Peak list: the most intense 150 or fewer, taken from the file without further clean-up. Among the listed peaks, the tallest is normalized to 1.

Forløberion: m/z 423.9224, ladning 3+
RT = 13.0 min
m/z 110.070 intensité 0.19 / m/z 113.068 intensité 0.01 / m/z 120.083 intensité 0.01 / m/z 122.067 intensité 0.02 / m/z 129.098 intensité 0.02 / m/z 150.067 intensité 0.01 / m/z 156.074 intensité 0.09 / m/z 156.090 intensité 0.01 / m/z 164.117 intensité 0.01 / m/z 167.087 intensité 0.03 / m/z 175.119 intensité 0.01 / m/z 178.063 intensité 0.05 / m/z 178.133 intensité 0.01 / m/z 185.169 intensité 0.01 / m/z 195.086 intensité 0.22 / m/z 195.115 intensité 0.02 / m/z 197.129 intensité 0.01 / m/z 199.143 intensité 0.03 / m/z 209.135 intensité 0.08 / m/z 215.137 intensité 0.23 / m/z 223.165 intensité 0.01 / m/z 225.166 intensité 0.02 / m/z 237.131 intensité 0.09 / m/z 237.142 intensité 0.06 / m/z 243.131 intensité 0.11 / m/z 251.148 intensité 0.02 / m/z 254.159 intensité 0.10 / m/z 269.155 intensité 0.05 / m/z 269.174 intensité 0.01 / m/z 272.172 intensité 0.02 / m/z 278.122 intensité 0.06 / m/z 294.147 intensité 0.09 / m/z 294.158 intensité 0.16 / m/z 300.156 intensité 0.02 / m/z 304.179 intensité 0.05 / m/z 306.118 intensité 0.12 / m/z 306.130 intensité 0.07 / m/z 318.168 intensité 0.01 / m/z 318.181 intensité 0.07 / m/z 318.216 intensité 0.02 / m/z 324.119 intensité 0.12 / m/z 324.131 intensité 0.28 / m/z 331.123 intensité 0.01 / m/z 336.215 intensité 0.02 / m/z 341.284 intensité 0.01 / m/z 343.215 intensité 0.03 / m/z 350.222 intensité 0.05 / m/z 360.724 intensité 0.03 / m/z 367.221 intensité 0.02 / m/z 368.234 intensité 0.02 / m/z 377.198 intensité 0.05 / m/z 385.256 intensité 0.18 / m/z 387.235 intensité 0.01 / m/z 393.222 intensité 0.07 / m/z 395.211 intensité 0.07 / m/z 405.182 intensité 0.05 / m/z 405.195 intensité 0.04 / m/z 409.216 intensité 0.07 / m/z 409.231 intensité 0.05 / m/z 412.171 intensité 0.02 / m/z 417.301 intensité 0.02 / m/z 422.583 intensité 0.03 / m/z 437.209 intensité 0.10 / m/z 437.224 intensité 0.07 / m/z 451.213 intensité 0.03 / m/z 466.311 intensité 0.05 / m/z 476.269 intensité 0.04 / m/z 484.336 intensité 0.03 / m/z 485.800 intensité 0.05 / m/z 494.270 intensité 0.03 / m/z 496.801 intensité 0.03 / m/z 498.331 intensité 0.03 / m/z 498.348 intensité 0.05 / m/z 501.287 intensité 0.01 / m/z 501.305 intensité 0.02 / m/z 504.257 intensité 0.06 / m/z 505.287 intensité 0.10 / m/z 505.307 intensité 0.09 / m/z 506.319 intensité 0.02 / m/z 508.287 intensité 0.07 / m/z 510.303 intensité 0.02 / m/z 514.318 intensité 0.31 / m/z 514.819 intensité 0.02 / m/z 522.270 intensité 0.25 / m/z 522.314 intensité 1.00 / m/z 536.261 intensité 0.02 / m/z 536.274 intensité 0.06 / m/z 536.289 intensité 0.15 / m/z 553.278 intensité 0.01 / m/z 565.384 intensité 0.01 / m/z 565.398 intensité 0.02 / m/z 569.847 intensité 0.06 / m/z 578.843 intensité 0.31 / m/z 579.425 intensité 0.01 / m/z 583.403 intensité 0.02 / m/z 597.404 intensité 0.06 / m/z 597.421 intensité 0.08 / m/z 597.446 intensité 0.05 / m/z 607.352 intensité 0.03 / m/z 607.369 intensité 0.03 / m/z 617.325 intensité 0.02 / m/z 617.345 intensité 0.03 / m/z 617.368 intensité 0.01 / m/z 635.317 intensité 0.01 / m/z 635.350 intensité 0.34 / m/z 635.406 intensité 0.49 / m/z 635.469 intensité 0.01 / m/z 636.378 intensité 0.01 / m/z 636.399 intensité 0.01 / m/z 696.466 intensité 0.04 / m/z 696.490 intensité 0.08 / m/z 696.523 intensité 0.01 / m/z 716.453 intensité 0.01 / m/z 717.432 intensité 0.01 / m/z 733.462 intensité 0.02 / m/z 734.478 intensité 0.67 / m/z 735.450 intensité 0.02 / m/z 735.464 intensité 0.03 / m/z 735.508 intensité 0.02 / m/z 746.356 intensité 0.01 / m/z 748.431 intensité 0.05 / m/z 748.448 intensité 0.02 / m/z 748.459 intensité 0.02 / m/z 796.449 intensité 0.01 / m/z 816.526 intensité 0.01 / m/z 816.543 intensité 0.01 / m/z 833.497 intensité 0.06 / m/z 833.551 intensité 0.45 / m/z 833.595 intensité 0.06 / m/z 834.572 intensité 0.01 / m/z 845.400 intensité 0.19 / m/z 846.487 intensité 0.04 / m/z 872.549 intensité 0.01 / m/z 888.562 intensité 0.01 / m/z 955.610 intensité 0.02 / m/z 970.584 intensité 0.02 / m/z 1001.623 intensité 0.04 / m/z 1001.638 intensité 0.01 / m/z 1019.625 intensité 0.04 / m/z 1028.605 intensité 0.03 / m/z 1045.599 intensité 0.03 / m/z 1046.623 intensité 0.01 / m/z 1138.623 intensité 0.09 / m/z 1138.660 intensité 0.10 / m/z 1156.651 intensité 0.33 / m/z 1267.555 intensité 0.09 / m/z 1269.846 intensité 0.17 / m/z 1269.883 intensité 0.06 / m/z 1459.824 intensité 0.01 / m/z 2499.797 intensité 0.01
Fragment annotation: y1 (156.07) | y2 (269.16) | y4 (522.31) | y5 (635.41) | y6 (734.48) | y7 (833.55) | y8 (970.58) | y8^2 (485.80) | y9^2 (514.32) | y9^3 (343.22) | y10 (1156.65) | y10^2 (578.84) | b2 (243.13) | b3 (300.16) | b4 (437.21) | b5 (536.29) | b6 (635.35) | b6^2 (318.18) | b7 (748.43) | b9 (1001.62) | b9^2 (501.31) | y2-H2O (251.15) | y4-NH3 (505.29) | y6-NH3 (717.43) | y7-NH3 (816.53) | y10-H2O (1138.66) | y10-H2O^2 (569.85) | b6-H2O (617.35) | a2 (215.14) | a4 (409.22) | a5 (508.29) | a6 (607.35) | int GH (195.09) | int VV (199.14) | int HV-CO (209.14) | int HV (237.13) | int PR (254.16) | int GHV (294.16) | int EGH-H2O (306.12) | int EGH (324.13) | int GHVV (393.22) | int VIPR (466.31) | imm. H (110.07) | y9^2 M+1 (514.82) | y5 M+1 (636.40)
Candidate: IEGHVVIPRIH
Probability: 99%
Modifications: none
Formula: C58H96N18O14
Calculated monoisotopic mass: 1268.7353 Da
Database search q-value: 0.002

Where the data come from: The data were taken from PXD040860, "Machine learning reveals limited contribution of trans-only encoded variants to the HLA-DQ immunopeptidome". The sample material stems from Homo sapiens. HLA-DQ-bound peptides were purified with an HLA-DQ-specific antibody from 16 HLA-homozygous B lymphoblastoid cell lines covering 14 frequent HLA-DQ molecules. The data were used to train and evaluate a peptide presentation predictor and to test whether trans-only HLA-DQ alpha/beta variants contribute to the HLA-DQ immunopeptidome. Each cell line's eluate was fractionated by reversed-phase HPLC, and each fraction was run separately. The sample: run type: fraction series; strain: IHW09075; material: HLA-homozygous B lymphoblastoid cells; medium: RPMI with 15% fetal bovine serum and sodium pyruvate; extract: HLA-DQ-bound peptides (SPVL3 antibody affinity eluate); fraction: RP-HPLC fraction 19. A protease was not used on the sample before the peptides were measured. The spectra were recorded on TripleTOF 5600.